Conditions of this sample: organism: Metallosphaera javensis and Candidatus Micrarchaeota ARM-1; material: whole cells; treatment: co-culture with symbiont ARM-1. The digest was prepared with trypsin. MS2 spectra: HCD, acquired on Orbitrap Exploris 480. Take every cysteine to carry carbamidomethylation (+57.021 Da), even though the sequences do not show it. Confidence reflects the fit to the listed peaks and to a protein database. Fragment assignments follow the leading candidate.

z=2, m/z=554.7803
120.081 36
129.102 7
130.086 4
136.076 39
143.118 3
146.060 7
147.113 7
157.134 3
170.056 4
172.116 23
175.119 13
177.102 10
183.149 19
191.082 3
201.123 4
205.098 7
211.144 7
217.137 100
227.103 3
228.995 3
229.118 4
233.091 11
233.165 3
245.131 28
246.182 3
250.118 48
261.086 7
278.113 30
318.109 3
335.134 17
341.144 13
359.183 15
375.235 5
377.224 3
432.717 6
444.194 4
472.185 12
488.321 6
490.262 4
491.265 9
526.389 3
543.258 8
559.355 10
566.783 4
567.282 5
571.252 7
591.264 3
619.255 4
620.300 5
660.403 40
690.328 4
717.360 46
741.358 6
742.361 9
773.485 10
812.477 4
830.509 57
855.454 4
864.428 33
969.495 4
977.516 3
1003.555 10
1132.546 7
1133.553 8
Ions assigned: {"a2": 217.137, "y6": 717.360, "F immonium": 120.081, "y7": 864.428, "b2": 245.131, "y6²⁺": 359.183, "int PEN": 341.144, "int PENM": 472.185, "y4": 491.265, "y1-H2O": 129.102, "y1": 147.113, "int PENMV": 571.252, "y7²⁺": 432.717, "y5": 620.300, "y1-NH3": 130.086, "y8": 977.516, "y2": 246.182, "y3": 377.224}
Best hit: MIFPENMVK (0.99)
Molecular formula: C50H81N11O13S2; Precursor error: +0.3 ppm; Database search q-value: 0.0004; Neutral mass: 1107.546 Da; Residues whose order the peaks leave open: none